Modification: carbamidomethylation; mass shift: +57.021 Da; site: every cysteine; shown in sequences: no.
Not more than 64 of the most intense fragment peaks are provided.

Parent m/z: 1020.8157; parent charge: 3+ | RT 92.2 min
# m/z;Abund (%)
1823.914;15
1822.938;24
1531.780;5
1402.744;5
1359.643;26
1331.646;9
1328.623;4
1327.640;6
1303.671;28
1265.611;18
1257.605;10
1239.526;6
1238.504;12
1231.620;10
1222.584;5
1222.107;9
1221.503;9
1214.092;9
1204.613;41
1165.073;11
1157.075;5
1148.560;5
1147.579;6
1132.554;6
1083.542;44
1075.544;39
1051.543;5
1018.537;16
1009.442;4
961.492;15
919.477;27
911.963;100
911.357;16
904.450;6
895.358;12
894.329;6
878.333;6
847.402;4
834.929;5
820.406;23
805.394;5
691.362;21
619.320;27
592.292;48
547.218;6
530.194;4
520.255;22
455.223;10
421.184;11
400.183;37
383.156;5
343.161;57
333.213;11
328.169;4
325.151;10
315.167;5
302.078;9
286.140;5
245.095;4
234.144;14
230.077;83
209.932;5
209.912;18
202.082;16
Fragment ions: 202.082 a2 | 230.077 b2 | 234.144 y2 | 286.140 DLG internal | 315.167 a3 | 325.151 b3-H2O | 328.169 PMV internal | 333.213 y3 | 343.161 b3 | 383.156 b4-NH3 | 400.183 b4 | 421.184 PGHE internal | 520.255 PGHEV internal | 530.194 b5-NH3 | 547.218 b5 | 592.292 y6 | 619.320 PGHEVV internal | 691.362 y7 | 820.406 y8 | 834.929 y16^2 | 894.329 b8-NH3 | 911.357 b8 | 911.963 y18^2 | 919.477 y9 | 961.492 y19^2 | 1018.537 y10 | 1075.544 y21^2 | 1147.579 y11 | 1148.560 y22-NH3^2 | 1157.075 y22^2 | 1204.613 y12 | 1214.092 y23^2 | 1221.503 b11-NH3 | 1238.504 b11 | 1257.605 y24^2 | 1303.671 y13 | 1327.640 y26-CH4SO^2 | 1359.643 y26^2 | 1402.744 y14 | 1531.780 y15 | 1822.938 y18
Putative peptide: NDLGM[Oxidation]SNYPMVPGHEVVGEVVEVGSDVSK, likely; else NDLGMSNYPM[Oxidation]VPGHEVVGEVVEVGSDVSK, long shot
Same sequence; the site is what is uncertain.
Precursor neutral mass: 3059.425 Da

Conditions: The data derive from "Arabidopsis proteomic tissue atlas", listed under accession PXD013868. The sample analysed here came from Arabidopsis thaliana. Experimental condition: strain: Columbia-0; genotype: wild type. The proteins underwent trypsin digestion. Acquisition: HCD on Q Exactive HF.